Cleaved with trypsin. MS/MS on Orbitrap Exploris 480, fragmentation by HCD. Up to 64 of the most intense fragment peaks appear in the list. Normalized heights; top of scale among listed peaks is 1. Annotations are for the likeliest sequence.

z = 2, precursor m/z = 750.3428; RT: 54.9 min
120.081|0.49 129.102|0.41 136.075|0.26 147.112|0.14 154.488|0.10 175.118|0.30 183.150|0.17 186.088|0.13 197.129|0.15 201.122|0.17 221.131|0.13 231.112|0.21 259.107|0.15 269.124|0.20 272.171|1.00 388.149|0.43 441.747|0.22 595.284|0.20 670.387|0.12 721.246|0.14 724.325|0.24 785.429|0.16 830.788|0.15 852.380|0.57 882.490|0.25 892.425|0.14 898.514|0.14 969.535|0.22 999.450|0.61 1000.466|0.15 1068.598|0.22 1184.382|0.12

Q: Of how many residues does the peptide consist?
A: 11 residues in total.

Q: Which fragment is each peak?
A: [(175.118, "y1 +R"), (595.284, "y4 +YQE"), (724.325, "y5 +E"), (852.380, "y6 +Q"), (999.450, "y7 +F"), (259.107, "b2 +[-17.0265]-QF"), (388.149, "b3 +E"), (231.112, "a2"), (120.081, "imm(F)"), (136.075, "imm(Y)")]

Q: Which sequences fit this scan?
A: {"[-17.0265]-QFELFQEYQER": "99%"}

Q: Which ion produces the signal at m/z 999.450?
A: Peak at m/z 999.450, assigned y7: the last 7 residues (FQEYQER), charge 1+.

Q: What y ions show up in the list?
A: y1, y4, y5, y6 and y7.